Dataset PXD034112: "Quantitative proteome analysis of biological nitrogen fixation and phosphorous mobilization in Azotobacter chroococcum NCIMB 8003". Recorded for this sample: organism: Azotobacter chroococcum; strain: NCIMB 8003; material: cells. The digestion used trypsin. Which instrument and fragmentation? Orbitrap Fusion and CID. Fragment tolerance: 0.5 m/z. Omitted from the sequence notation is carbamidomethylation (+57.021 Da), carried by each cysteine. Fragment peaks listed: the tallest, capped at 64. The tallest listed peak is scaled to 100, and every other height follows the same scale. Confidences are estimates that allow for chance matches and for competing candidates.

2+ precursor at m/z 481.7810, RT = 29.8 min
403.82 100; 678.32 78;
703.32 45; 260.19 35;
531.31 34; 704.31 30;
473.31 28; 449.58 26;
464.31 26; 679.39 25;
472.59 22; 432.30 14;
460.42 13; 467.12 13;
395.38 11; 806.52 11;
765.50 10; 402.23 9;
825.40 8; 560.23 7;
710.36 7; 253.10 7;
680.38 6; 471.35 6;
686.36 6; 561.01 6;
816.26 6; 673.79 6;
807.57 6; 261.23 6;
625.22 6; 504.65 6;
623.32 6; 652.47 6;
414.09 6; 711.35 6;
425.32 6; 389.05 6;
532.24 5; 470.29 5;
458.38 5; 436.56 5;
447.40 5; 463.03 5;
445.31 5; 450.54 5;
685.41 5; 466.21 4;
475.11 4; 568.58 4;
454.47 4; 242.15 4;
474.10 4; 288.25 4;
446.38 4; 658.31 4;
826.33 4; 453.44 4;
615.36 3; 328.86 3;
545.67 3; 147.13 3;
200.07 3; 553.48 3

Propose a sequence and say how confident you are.
GVKFENIR (almost certain)

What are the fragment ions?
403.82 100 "y6++"; 678.32 78 "y5";
703.32 45 "n/a"; 260.19 35 "n/a";
531.31 34 "y4"; 704.31 30 "n/a";
473.31 28 "n/a"; 449.58 26 "n/a";
464.31 26 "n/a"; 679.39 25 "y5 isotope";
472.59 22 "precursor-H2O++"; 432.30 14 "b4";
460.42 13 "n/a"; 467.12 13 "n/a";
395.38 11 "n/a"; 806.52 11 "y6";
765.50 10 "n/a"; 402.23 9 "y3";
825.40 8 "n/a"; 560.23 7 "n/a";
710.36 7 "n/a"; 253.10 7 "n/a";
680.38 6 "n/a"; 471.35 6 "n/a";
686.36 6 "n/a"; 561.01 6 "n/a";
816.26 6 "n/a"; 673.79 6 "n/a";
807.57 6 "y6 isotope"; 261.23 6 "n/a";
625.22 6 "n/a"; 504.65 6 "n/a";
623.32 6 "n/a"; 652.47 6 "n/a";
414.09 6 "n/a"; 711.35 6 "n/a";
425.32 6 "n/a"; 389.05 6 "n/a";
532.24 5 "y4 isotope"; 470.29 5 "n/a";
458.38 5 "n/a"; 436.56 5 "n/a";
447.40 5 "n/a"; 463.03 5 "n/a";
445.31 5 "n/a"; 450.54 5 "n/a";
685.41 5 "n/a"; 466.21 4 "n/a";
475.11 4 "n/a"; 568.58 4 "n/a";
454.47 4 "n/a"; 242.15 4 "n/a";
474.10 4 "n/a"; 288.25 4 "y2";
446.38 4 "n/a"; 658.31 4 "b6-NH3";
826.33 4 "n/a"; 453.44 4 "n/a";
615.36 3 "n/a"; 328.86 3 "n/a";
545.67 3 "n/a"; 147.13 3 "n/a";
200.07 3 "n/a"; 553.48 3 "n/a"

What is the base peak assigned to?
m/z: 403.82 | Ion: y6++ | Description: the last 6 residues (KFENIR), charge 2+